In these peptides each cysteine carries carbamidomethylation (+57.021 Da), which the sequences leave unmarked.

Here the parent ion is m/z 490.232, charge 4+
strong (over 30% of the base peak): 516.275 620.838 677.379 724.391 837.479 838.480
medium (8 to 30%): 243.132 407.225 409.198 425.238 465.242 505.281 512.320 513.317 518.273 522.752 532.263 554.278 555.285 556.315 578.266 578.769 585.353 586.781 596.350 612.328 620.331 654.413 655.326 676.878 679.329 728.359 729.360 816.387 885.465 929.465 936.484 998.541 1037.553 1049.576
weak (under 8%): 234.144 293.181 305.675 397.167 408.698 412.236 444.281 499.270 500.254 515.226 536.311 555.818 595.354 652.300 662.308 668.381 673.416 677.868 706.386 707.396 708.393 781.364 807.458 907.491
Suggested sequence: PVVEETMQDIHFHYGR
Confidence in the match: almost certain
Mods: none | Explained intensity: 24% | Cleavages seen: 9 of 15 | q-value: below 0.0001 | Protein: Antiviral innate immune response effector IFIT1 (IFIT1, P09914) | Observed mass: 1956.899 Da | Order taken from the database: P1-E4, H13-R16
Fragment ions:
532.263: y4
679.329: y5
816.387: y6
408.698: y6 2+
929.465: y7
465.242: y7 2+
522.752: y8 2+
586.781: y9 2+
652.300: y10 2+
425.238: b4
554.278: b5
655.326: b6
662.308: y5-NH3
578.266: y9-NH3 2+
407.225: b4-H2O
578.769: y9-NH3 2+ 13C

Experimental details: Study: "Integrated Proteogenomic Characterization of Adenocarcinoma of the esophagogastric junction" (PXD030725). Source species: Homo sapiens. Recorded for this sample: material: esophagogastric junction tissue. Protease for the digest: trypsin. Note that the instrument was autoflex.